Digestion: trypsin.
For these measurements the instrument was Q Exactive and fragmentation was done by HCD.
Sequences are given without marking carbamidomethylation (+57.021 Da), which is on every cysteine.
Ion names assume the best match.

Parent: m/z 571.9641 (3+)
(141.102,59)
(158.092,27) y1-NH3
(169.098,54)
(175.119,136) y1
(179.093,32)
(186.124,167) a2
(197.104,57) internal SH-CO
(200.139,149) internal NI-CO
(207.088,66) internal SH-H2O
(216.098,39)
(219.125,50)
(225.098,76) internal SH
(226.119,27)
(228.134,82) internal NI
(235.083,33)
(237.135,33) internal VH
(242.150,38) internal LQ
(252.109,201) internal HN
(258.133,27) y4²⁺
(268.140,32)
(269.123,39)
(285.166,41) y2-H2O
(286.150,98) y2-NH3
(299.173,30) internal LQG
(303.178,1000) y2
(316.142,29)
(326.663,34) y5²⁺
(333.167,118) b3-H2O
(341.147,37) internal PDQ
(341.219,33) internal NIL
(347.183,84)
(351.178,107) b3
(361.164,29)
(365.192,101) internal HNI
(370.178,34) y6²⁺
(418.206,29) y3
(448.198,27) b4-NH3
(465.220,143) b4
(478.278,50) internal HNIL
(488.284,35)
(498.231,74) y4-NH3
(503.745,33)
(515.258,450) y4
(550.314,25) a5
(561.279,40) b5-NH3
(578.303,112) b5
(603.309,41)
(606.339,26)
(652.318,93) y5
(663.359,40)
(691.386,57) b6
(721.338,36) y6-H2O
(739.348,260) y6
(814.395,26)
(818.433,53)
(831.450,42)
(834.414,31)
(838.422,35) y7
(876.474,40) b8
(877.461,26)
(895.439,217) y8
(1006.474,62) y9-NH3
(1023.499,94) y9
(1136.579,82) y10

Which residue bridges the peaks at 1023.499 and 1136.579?
Gap 113.080: leucine or isoleucine (L/I), residue mass 113.084.

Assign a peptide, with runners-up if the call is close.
{"NVHNILQGVSHPDQR": "strong, 95%"}

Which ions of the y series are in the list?
y1, y2, y3, y4, y5, y6, y7, y8, y9 and y10.

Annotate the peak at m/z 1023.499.
Peak at m/z 1023.499, assigned y9: the last 9 residues (QGVSHPDQR), charge 1+.